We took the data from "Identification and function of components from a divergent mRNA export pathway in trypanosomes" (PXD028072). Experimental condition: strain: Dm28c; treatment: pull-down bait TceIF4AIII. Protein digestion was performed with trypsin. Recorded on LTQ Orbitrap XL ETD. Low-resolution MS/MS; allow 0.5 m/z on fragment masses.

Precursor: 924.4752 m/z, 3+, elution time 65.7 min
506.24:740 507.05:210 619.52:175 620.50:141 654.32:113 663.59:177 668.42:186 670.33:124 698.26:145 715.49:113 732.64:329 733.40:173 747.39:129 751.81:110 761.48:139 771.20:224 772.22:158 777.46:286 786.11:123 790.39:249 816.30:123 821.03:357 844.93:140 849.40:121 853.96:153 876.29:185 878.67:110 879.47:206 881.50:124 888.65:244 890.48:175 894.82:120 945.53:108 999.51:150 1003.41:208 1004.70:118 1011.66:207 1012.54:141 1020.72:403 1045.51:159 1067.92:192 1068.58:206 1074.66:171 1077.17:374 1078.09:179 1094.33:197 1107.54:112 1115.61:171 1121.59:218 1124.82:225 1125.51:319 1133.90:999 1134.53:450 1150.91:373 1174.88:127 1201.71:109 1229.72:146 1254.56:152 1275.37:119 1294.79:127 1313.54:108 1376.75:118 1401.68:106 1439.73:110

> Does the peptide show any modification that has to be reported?
No modification to report.

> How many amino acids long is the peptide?
27 amino acid residues.

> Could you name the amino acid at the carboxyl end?
That is lysine (K).

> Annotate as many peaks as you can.
* 506.24 = y4
* 619.52 = y5
* 732.64 = y6
* 888.65 = y8
* 1003.41 = y9
* 1074.66 = y10
* 1254.56 = b12
* 663.59 = b13(2+)
* 777.46 = b15(2+)
* 821.03 = b16(2+)
* 849.40 = b17(2+)
* 1020.72 = b21(2+)
* 1077.17 = b22(2+)
* 1133.90 = b23(2+)
* 1313.54 = b26(2+)
* 1201.71 = y12-NH3
* 881.50 = b9-H2O
* 1011.66 = b21-H2O(2+)
* 507.05 = y4 iso1

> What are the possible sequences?
VGSTEDRPGIQNALDSGADGVLIPYVK (confidence 0.99)

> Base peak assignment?
The signal at m/z 1133.90 is annotated b23(2+): the first 23 residues (VGSTEDRPGIQNALDSGADGVLI), charge 2+.

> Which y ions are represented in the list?
y4, y5, y6, y8, y9 and y10.

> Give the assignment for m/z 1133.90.
That's b23(2+) at m/z 1133.90, in other words the first 23 residues (VGSTEDRPGIQNALDSGADGVLI), charge 2+.